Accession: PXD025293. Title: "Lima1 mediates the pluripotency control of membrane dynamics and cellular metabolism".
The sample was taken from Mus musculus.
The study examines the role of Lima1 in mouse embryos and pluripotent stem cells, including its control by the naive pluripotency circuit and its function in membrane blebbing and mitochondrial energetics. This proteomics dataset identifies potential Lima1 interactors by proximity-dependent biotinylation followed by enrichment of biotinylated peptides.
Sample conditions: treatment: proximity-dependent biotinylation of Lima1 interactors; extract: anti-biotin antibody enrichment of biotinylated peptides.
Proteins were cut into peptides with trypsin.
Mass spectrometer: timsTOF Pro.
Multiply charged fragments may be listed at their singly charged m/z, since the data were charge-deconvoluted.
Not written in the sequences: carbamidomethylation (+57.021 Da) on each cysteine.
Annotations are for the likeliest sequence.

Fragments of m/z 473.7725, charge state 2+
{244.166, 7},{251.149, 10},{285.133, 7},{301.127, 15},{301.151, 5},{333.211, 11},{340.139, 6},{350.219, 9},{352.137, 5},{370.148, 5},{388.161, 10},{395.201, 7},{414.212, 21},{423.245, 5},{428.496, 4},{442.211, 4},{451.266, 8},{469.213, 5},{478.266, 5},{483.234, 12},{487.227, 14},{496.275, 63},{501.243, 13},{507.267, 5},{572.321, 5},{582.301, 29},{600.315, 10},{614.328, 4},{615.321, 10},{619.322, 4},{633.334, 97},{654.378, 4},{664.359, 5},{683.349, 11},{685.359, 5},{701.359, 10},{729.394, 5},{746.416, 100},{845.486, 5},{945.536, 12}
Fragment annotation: 251.15: int(IH); 301.13: int(HY); 333.21: y3+; 350.22: int(VIH); 370.15: int(HYS-H2O); 388.16: int(HYS); 414.21: int(IHY); 423.25: y7++; 451.27: b4+; 478.27: y4-H2O+; 487.23: int(HYSV); 496.28: y4+; 501.24: int(IHYS); 614.33: b5+; 615.32: y5-H2O+; 633.33: y5+; 683.35: b6-H2O+; 701.36: b6+; 729.39: y6-NH3+; 746.42: y6+; 845.49: y7+
Assignment: TVIHYSVK (confident)
Mods: none
Elemental formula: C44H71N11O12
Precursor mass error: +2.2 ppm
Explained intensity: 76%
Bond coverage: 6 of 7
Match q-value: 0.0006
Measured neutral mass: 945.530 Da
Order not fixed by the main ion series: V7-K8